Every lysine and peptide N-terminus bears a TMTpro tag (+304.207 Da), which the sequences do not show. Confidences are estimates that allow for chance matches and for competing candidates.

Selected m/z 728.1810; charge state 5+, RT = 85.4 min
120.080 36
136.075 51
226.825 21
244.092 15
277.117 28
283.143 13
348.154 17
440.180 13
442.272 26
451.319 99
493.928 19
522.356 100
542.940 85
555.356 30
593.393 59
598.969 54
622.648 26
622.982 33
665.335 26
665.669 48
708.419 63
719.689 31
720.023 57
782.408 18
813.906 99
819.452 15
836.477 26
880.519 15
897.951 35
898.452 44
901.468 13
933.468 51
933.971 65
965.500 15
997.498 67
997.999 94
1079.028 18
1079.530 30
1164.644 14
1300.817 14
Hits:
- HLPLDFHPM(ox)AM(ox)PAAQYFEAIALQDAAK, very strong, 99%
Mods: oxidation on M9 and oxidation on M11 | Calculated monoisotopic mass: 3635.8766 Da | Error: -2.2 ppm | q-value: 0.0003 | Measured neutral mass: 3635.869 Da
Interpreted peaks:
522.356: y2
451.319: y1
813.906: b11(2+)
997.999: b15(2+) iso1
542.940: b11(3+)
997.498: b15(2+)
933.971: b14(2+) iso1
708.419: y4
593.393: y3
720.023: b16(3+) iso1
598.969: b13(3+)
136.075: Y immonium
933.468: b14(2+)
665.669: b15(3+) iso1
898.452: b13(2+) iso1
120.080: F immonium
897.951: b13(2+)
622.982: b14(3+) iso1
719.689: b16(3+)
555.356: b2
1079.530: b16(2+) iso1
277.117: FE internal
442.272: b1
836.477: y5
622.648: b14(3+)
665.335: b15(3+)
493.928: b10(3+)
1079.028: b16(2+)
348.154: FEA internal
880.519: b5
244.092: QD internal
819.452: y5-NH3
1164.644: b7
440.180: YFE internal

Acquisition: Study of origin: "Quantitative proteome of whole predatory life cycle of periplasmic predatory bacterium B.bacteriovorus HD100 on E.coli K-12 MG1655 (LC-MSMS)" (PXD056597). Species: Bdellovibrio bacteriovorus HD100. The sample: strain: HD100 and K-12 MG1655; material: cell pellet; genotype: wild type; medium: Ca/HEPES buffer. Digestion of the proteins employed trypsin. MS used: Orbitrap Fusion Lumos.